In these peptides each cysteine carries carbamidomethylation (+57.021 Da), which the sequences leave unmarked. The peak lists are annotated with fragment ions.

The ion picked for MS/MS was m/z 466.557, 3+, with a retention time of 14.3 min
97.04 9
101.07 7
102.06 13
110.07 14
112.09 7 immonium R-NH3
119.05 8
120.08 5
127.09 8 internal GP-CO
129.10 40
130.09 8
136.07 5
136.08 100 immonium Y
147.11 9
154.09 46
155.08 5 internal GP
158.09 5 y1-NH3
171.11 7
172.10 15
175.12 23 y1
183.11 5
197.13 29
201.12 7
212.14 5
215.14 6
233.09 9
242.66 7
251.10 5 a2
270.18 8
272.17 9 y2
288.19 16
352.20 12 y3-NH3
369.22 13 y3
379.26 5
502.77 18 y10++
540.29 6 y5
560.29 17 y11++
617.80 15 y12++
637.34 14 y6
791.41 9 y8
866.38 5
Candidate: YDDGRGPPGNPPR
ID confidence: high
Monoisotopic mass: 1396.6484 Da
Matched intensity: 48%
Species: Homo sapiens
Order not shown by the fragments: G4-R5, G6-P7, G9-N10

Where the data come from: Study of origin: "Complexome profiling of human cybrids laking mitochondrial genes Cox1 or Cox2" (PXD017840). The sample was obtained from Homo sapiens. Complexome profiling asks how mitochondrial respiratory chain complexes and supercomplexes depend on each other structurally. Sample conditions: run type: fraction series; strain: 143B osteosarcoma-derived cybrid; genotype: lacking mitochondrial MT-CO1 (Cox1); extract: blue-native gel slice, in-gel tryptic digest; fraction: 37. The protease used was trypsin. Precursors were fragmented using HCD; instrument: Q Exactive.